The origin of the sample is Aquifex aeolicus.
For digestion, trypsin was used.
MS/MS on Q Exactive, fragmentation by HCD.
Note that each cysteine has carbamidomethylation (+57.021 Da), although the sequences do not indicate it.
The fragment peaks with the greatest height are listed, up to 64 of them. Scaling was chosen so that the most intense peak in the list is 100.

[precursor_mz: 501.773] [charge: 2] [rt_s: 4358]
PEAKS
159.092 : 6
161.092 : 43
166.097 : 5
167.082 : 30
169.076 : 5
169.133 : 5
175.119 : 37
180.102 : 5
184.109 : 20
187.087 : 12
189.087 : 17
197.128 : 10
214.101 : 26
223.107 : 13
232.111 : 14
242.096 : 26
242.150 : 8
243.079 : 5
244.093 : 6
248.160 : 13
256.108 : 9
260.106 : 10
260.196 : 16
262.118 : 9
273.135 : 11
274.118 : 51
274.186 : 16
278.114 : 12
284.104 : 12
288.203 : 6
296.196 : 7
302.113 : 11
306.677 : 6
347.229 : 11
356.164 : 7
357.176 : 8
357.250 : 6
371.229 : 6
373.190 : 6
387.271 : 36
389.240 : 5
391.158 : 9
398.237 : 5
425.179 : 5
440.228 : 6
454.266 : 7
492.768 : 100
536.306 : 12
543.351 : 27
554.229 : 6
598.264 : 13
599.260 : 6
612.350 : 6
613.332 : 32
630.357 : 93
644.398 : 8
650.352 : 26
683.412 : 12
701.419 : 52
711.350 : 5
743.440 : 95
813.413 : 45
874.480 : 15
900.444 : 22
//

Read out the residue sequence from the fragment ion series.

With a charge of 2+, the precursor at m/z 501.773 amounts to 1001.531 Da as a neutral molecule.

For the y series, read from the C-terminus and start from water plus a proton (19.018):
y1 175.119: +156.101 = R
y2 274.186: +99.067 = V
y3 387.271: +113.085 = L/I
y5 630.357: +243.086 = tentatively D + Q, or E + N, or G + W, order unknown
y6 743.440: +113.083 = L/I
y7 874.480: +131.040 = M
Subtract the last y ion from the whole peptide (MH+): 128.06 = Q

b fragments, read from the N-terminus, starting with one proton (1.007):
b2 260.106: +259.099 = tentatively C(+57.02) + V, or M + Q, order unknown
b3 373.190: +113.084 = L/I

What the steps support is QML<243.086>LVR; they leave the rest open. L stands for leucine or isoleucine, which have the same mass.

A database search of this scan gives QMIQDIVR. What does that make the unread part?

QD weighs 243.086, for the gap of 243.086.
Total: 1001.533 Da calculated, 1001.531 Da from the precursor.

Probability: 0.99
Assigned peaks:
* 492.768 = precursor-H2O^2
* 743.440 = y(6)
* 630.357 = y(5)
* 175.119 = y(1)
* 387.271 = y(3)
* 613.332 = y(5)-NH3
* 242.096 = b(2)-H2O
* 274.186 = y(2)
* 874.480 = y(7)
* 232.111 = a(2)
* 598.264 = b(5)-H2O
* 260.106 = b(2)
* 242.150 = internal IQ
* 357.176 = internal IQD
* 356.164 = b(3)-NH3
* 612.350 = y(5)-H2O
* 373.190 = b(3)
* 306.677 = y(5)-H2O^2
* 244.093 = internal QD
* 243.079 = b(2)-NH3
* 711.350 = b(6)-H2O
Another precursor seems to contribute: TSYNFELK (2+), giving b(2) 189.087, y(2) 260.196, y(3) 389.240, y(4) 536.306, y(5) 650.352, y(6) 813.413, y(7) 900.444